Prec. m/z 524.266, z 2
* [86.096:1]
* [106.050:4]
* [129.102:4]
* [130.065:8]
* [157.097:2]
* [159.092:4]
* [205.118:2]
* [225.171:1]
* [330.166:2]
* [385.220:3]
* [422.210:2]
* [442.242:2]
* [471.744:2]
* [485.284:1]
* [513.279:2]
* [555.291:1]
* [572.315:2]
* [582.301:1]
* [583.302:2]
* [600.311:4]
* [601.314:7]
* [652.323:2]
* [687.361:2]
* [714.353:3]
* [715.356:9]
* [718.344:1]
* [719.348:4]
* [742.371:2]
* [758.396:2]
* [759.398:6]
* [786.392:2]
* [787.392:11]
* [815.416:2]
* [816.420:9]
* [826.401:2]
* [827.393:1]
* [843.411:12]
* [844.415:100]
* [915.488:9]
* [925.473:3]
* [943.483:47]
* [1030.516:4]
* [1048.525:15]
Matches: {"RLDGASWGVS": "90%"}
PTMs: none | Formula: C45H70N14O15 | Calculated monoisotopic mass: 1046.5145 Da | Intensity explained: 16% | Bond coverage: 7 of 9 | Source protein: Beta-3 adrenergic receptor (ADRB3, P13945) | Precursor neutral mass: 1046.517 Da | Order taken from the database: R1-D3
Peak labels: 86.096 -> imm(L/I), 106.050 -> y1, 159.092 -> imm(W), 205.118 -> y2, 385.220 -> b3, 422.210 -> b8++, 442.242 -> b4, 471.744 -> b9++, 485.284 -> a5, 513.279 -> b5, 572.315 -> a6, 582.301 -> b6-H2O, 600.311 -> b6, 758.396 -> a7, 786.392 -> b7, 815.416 -> a8, 843.411 -> b8

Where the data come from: This sample is of Homo sapiens origin. Sample details: run type: fraction series; strain: SK-N-MC expressing HLA-A*02:01; material: cells; health: Ewing sarcoma; treatment: untreated; extract: HLA class I peptides (bb7.2 immunoprecipitation); fraction: 7. These peptides were analyzed without prior protease digestion. The mass spectrometer used for acquisition was Orbitrap Fusion.